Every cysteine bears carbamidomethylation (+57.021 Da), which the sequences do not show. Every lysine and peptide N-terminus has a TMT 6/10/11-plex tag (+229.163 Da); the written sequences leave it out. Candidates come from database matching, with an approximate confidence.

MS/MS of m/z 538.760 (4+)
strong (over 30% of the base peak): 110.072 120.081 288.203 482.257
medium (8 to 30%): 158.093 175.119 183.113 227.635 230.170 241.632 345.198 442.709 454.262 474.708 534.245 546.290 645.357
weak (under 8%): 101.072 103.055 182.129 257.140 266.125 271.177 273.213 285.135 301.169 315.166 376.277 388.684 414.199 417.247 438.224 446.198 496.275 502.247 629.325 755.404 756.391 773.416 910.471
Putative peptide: DHFM[Oxidation]DGFFHQVEEIR
Est. probability: 99%
Mods: oxidation on M4
Elemental formula: C94[13C]4H139N24[15N]O28S
Share of listed intensity explained: 83%
Backbone bonds with an ion: 13 of 14
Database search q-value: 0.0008
Protein: Syntaxin-2 (Stx2, Q00262)
Position in protein: 27-41
Precursor neutral mass: 2151.011 Da
Residues whose order the peaks leave open: none
Peak identities: imm. Q (101.072); imm. H (110.072); imm. F (120.081); y1-NH3 (158.093); y1 (175.119); intact tag (230.170); b2^2+ (241.632); int HF-CO (257.140); int HQ (266.125); y2-NH3 (271.177); int HF (285.135); y2 (288.203); b3^2+ (315.166); b1 (345.198); b4^2+ (388.684); y3 (417.247); b5^2+ (446.198); a2 (454.262); b6^2+ (474.708); b2 (482.257); y4 (546.290); b3 (629.325); y5 (645.357); y6-H2O (755.404); y6-NH3 (756.391); y6 (773.416); y7 (910.471)

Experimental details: Material from Mus musculus was analysed. Experimental condition: strain: C57BL/6 background; material: tibialis anterior muscle; health: mixed: healthy and Duchenne muscular dystrophy models; time: 16 weeks of age; multiplexed genotypes: wild type, mdx, mdx52 (3 mice each); fraction: IEF fraction 56. The proteins had been digested by trypsin. Instrument = Q Exactive; fragmentation = HCD.